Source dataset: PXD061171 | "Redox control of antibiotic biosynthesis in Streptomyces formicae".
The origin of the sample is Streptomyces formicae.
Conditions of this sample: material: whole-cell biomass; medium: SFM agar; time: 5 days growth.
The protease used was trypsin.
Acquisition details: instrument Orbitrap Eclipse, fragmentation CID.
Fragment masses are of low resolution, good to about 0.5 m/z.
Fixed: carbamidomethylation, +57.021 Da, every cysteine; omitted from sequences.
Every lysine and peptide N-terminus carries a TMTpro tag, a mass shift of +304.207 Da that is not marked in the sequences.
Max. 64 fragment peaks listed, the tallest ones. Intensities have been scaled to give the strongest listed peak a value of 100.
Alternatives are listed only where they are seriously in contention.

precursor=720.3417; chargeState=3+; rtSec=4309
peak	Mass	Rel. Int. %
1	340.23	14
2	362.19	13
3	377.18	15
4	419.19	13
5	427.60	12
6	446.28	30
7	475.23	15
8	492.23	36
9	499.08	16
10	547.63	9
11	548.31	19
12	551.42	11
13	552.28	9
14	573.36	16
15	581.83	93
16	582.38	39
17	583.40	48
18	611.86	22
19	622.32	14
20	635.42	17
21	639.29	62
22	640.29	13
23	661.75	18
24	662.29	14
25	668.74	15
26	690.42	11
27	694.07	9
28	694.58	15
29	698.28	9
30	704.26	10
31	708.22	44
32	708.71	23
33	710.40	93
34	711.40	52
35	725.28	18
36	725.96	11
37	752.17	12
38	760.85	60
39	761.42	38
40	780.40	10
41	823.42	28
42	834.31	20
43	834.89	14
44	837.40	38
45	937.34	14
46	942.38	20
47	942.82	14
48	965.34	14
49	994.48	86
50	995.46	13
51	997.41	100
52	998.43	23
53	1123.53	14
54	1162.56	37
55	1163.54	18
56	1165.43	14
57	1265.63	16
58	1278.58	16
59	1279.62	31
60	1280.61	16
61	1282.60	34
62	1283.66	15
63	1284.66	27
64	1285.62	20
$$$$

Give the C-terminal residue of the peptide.
That is arginine (R).

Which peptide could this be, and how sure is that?
GWSSDCPAGNLAFDTTR - 99%

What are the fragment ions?
362.19,b1
377.18,y3
475.23,y4-NH3
492.23,y4
548.31,b2
581.83,y11 2+
583.40,b8 2+
611.86,b9 2+
622.32,y5-NH3
635.42,b3
639.29,y5
640.29,y5 iso1
661.75,y12 2+
668.74,b10 2+
704.26,b4-H2O
710.40,y6
711.40,y6 iso1
725.28,b11 2+
760.85,b12 2+
823.42,y7
834.31,b13 2+
837.40,b5
937.34,y8
942.38,b15 2+
994.48,y9
995.46,y9 iso1
997.41,b6
998.43,b6 iso1
1162.56,y11
1163.54,y11 iso1
1165.43,b8

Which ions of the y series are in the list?
y3, y4, y5, y6, y7, y8, y9, y11 and y12.

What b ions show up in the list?
b1, b2, b3, b5, b6, b8, b9, b10, b11, b12, b13 and b15.

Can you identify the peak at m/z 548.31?
The annotation at m/z 548.31 is b2, which stands for the first 2 residues (GW), charge 1+.

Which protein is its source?
Large secreted protein (KY5_7925, A0A291QN84), residues 441 to 457.